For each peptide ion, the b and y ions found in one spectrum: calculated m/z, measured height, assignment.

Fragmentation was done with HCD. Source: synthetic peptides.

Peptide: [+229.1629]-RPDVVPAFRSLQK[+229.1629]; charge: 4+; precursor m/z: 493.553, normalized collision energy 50
    193.639/6% <b1++>
    299.679/100% <b3++>
    349.213/9% <b4++>
    376.276/23% <y1>
    386.271/6% <b1>
    398.748/11% <b5++>
    447.274/10% <b6++>
    482.793/7% <b7++>
    504.334/8% <y2>
    539.832/2% <y7++>
    556.327/5% <b8++>
    588.359/4% <y8++>
    598.351/17% <b3>
    617.418/3% <y3>
    634.377/1% <b9++>
    687.427/1% <y10++>
    697.419/6% <b4>
    704.450/5% <y4>
    796.488/5% <b5>
    964.578/2% <b7>

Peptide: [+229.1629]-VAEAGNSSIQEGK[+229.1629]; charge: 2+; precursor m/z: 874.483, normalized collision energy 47
    329.239/100% <b1>
    376.276/31% <y1>
    400.276/70% <b2>
    433.297/47% <y2>
    529.318/91% <b3>
    562.340/27% <y3>
    600.355/29% <b4>
    657.377/19% <b5>
    690.398/15% <y4>
    771.420/22% <b6>
    803.482/8% <y5>
    858.452/18% <b7>
    945.484/14% <b8>

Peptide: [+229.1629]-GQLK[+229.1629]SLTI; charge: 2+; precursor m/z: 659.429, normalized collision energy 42
    233.150/12% <y2>
    287.192/48% <b1>
    415.250/100% <b2>
    443.300/54% <b4++>
    486.816/100% <b5++>
    528.334/62% <b3>
    543.358/56% <b6++>
    593.882/26% <b7++>
    790.524/30% <y5>
    885.592/6% <b4>
    903.608/22% <y6>

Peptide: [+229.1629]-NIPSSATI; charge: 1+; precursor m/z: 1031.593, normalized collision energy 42
    233.150/2% <y2>
    344.213/100% <b1>
    457.297/14% <b2>
    641.382/2% <b4>
    728.414/1% <b5>

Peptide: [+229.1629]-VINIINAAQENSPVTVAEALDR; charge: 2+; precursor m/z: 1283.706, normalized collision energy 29
    175.119/68% <y1>
    290.146/12% <y2>
    329.239/58% <b1>
    403.230/9% <y3>
    442.323/59% <b2>
    474.267/38% <y4>
    556.366/65% <b3>
    603.310/14% <y5>
    669.450/98% <b4>
    674.347/51% <y6>
    773.415/15% <y7>
    782.534/100% <b5>
    874.463/30% <y8>
    896.577/55% <b6>
    967.614/75% <b7>
    973.531/4% <y9>
    1038.651/50% <b8>
    1070.584/54% <y10>
    1119.590/3% <y21++>
    1157.616/31% <y11>
    1166.709/33% <b9>
    1271.659/41% <y12>
    1295.752/31% <b10>
    1400.702/38% <y13>
    1409.795/23% <b11>
    1496.827/39% <b12>
    1528.760/40% <y14>
    1599.797/54% <y15>
    1670.834/34% <y16>
    1692.948/14% <b14>
    1784.877/72% <y17>
    1793.996/8% <b15>
    1893.064/11% <b16>
    1897.961/47% <y18>
    1964.101/6% <b17>

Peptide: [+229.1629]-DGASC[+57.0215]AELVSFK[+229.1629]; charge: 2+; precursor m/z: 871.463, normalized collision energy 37
    345.197/42% <b1>
    376.276/53% <y1>
    402.219/19% <b2>
    473.256/32% <b3>
    523.344/31% <y2>
    560.288/21% <b4>
    610.376/81% <y3>
    709.445/33% <y4>
    720.318/29% <b5>
    791.356/31% <b6>
    822.529/25% <y5>
    920.398/100% <b7>
    951.571/13% <y6>
    1022.608/15% <y7>
    1033.482/70% <b8>
    1132.551/46% <b9>
    1182.639/10% <y8>
    1219.583/15% <b10>
    1269.671/11% <y9>
    1340.708/2% <y10>
    1366.651/4% <b11>
    1397.730/13% <y11>

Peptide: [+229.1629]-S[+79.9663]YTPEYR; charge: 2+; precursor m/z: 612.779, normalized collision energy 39
    175.119/53% <y1>
    338.182/100% <y2>
    397.169/9% <b1>
    661.280/3% <b3>
    665.325/6% <y5>
    828.389/9% <y6>
    887.375/5% <b5>

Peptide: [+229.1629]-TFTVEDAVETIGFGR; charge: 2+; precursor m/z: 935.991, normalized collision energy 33
    175.119/16% <y1>
    232.140/9% <y2>
    331.218/47% <b1>
    436.230/19% <y4>
    478.286/38% <b2>
    579.334/46% <b3>
    650.362/40% <y6>
    678.402/27% <b4>
    807.445/18% <b5>
    878.473/13% <y8>
    922.472/78% <b6>
    949.510/100% <y9>
    993.509/49% <b7>
    1064.537/19% <y10>
    1092.578/22% <b8>
    1193.580/51% <y11>
    1221.620/27% <b9>
    1292.648/21% <y12>
    1322.668/11% <b10>
    1393.696/22% <y13>
    1540.764/29% <y14>

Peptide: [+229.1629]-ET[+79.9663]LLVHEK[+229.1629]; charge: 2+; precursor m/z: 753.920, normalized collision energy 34
    359.213/46% <b1>
    376.276/73% <y1>
    505.318/58% <y2>
    540.227/21% <b2>
    642.377/100% <y3>
    653.311/5% <b3>
    741.446/56% <y4>
    766.395/27% <b4>
    854.530/43% <y5>
    865.463/16% <b5>
    967.614/58% <y6>
    1002.522/5% <b6>

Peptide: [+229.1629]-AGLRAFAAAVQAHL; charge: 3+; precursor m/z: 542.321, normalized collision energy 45
    120.081/24% <imm. F>
    269.161/41% <y2>
    301.207/8% <b1>
    314.211/7% <b4++>
    340.198/5% <y3>
    349.729/1% <b5++>
    358.229/8% <b2>
    423.263/4% <b6++>
    458.782/15% <b7++>
    471.313/7% <b3>
    494.301/55% <b8++>
    529.819/100% <b9++>
    579.353/35% <b10++>
    627.414/2% <b4>
    643.383/23% <b11++>
    916.557/3% <b7>
    987.594/9% <b8>
    1058.631/22% <b9>
    1157.699/7% <b10>

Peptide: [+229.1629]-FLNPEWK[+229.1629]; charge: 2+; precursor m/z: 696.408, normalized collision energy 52
    376.276/26% <y1>
    377.239/100% <b1>
    490.323/21% <b2>
    562.355/13% <y2>
    604.366/13% <b3>
    691.398/2% <y3>
    788.450/4% <y4>

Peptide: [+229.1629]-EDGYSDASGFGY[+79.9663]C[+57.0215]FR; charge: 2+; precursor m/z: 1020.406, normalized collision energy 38
    175.119/53% <y1>
    322.187/13% <y2>
    359.213/28% <b1>
    474.240/100% <b2>
    482.218/6% <y3>
    531.261/21% <b3>
    694.325/19% <b4>
    781.357/8% <b5>
    782.269/8% <y5>
    896.383/67% <b6>
    967.421/11% <b7>
    986.359/16% <y7>
    1054.453/9% <b8>
    1073.391/11% <y8>
    1111.474/18% <b9>
    1144.428/49% <y9>
    1258.542/8% <b10>
    1315.564/15% <b11>
    1509.550/5% <y12>
    1566.572/25% <y13>
    1865.693/5% <b14>

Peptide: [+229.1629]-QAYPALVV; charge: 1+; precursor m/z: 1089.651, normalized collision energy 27
    330.239/2% <y3>
    358.229/13% <b1>
    401.276/2% <y4>
    429.266/25% <b2>
    498.329/7% <y5>
    592.329/100% <b3>
    661.392/4% <y6>
    689.382/3% <b4>
    732.429/3% <y7>
    760.419/17% <b5>
    873.503/36% <b6>
    972.572/37% <b7>

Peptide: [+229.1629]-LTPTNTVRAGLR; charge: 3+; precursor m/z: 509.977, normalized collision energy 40
    175.119/100% <y1>
    286.685/2% <y5++>
    288.203/4% <y2>
    336.219/7% <y6++>
    343.254/37% <b1>
    345.224/12% <y3>
    416.262/29% <y4>
    443.764/5% <y8++>
    444.302/94% <b2>
    494.288/3% <y9++>
    542.815/32% <y10++>
    556.835/5% <b8++>
    593.339/20% <y11++>
    620.864/12% <b10++>
    642.402/19% <b4>
    677.406/12% <b11++>
    756.445/28% <b5>
    857.493/8% <b6>
    1084.622/6% <y10>